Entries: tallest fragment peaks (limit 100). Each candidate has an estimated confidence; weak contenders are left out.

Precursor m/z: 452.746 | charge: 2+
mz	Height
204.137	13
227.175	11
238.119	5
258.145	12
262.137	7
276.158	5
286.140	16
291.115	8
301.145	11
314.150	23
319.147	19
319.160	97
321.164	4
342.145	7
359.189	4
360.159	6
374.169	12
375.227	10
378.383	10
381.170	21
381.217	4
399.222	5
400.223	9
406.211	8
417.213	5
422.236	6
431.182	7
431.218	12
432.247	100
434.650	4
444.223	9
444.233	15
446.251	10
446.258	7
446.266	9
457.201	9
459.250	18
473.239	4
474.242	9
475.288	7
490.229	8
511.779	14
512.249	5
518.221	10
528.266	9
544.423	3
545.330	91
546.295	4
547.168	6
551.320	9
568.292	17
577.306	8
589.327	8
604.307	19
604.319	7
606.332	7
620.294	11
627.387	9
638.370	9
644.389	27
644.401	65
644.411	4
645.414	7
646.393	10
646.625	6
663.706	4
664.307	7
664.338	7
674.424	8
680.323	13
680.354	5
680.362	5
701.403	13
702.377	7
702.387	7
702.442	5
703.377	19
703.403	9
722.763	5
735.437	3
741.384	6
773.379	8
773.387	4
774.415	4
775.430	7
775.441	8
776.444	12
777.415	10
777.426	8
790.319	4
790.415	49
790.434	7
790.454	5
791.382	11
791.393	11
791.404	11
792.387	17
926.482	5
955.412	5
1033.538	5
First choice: EMVIIGDK [near certain, 99%]
Modifications: none
Formula: C39H69N9O13S
Cleavages seen: 6 of 7
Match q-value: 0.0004
Protein: Gelsolin-like domain-containing protein (NEF87_004184, A0ABY6HZA3)
Position in protein: 194-201
Protein's organism: Candidatus Lokiarchaeum
Fragment matches: {"y4+": 432.247, "y3+": 319.160, "y5+": 545.330, "y6+": 644.401, "int(IGD)": 286.140, "p-NH3++": 444.233, "y3-H2O+": 301.145, "y7+": 775.441, "b3-H2O+": 342.145, "y2+": 262.137, "b3+": 360.159, "int(IIGD)": 399.222, "b4+": 473.239}

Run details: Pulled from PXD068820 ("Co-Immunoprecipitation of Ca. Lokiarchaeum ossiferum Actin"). Sampled organism(s): Candidatus Lokiarchaeum ossiferum. Sample conditions: material: formaldehyde-crosslinked cell lysate; treatment: anti-Lokiactin antibody pull-down; extract: immunoprecipitation, on-bead digest. The peptides come from proteins digested with trypsin. MS instrument: timsTOF HT.